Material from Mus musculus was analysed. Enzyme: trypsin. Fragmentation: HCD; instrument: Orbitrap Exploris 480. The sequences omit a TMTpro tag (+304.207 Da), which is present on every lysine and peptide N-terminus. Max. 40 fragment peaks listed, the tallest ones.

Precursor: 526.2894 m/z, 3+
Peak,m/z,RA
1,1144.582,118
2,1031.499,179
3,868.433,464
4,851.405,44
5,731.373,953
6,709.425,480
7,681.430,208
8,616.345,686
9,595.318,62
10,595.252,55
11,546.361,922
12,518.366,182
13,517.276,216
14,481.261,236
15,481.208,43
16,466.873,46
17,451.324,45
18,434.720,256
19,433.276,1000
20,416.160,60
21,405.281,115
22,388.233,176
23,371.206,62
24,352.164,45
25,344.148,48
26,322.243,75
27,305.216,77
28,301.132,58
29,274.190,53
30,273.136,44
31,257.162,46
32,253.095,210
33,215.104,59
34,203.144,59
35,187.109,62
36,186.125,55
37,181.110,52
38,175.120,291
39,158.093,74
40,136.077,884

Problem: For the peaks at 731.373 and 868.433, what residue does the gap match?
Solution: The observed gap, 137.060, agrees with the residue mass of histidine (H), 137.059.

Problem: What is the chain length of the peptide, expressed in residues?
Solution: 10 residues in total.

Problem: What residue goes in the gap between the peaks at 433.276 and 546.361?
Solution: The observed gap, 113.085, agrees with the residue mass of leucine or isoleucine (L/I), 113.084.

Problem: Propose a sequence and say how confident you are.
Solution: QLYHDVENVR (almost certain, 99%)

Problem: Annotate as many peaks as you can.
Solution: 433.276 b1; 731.373 y6; 546.361 b2; 136.077 imm(Y); 616.345 y5; 709.425 b3; 868.433 y7; 175.120 y1; 434.720 y7(2+); 481.261 b5(2+); 517.276 y4; 253.095 HD internal; 681.430 a3; 518.366 a2; 1031.499 y8; 388.233 y3; 1144.582 y9; 405.281 a1; 305.216 whole tag; 158.093 y1-17; 371.206 y3-17; 595.318 b7(2+); 187.109 DV-28 internal; 416.160 YHD internal; 215.104 DV internal; 301.132 YH internal; 274.190 y2; 344.148 DVE internal; 257.162 y2-17; 352.164 HDV internal; 273.136 YH-28 internal; 851.405 y7-17; 481.208 HDVE internal

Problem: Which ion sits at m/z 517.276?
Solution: The signal at m/z 517.276 is annotated y4: the last 4 residues (ENVR), charge 1+.

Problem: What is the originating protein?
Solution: ELMO domain-containing protein 2 (Elmod2, Q8BGF6), residues 107 to 116.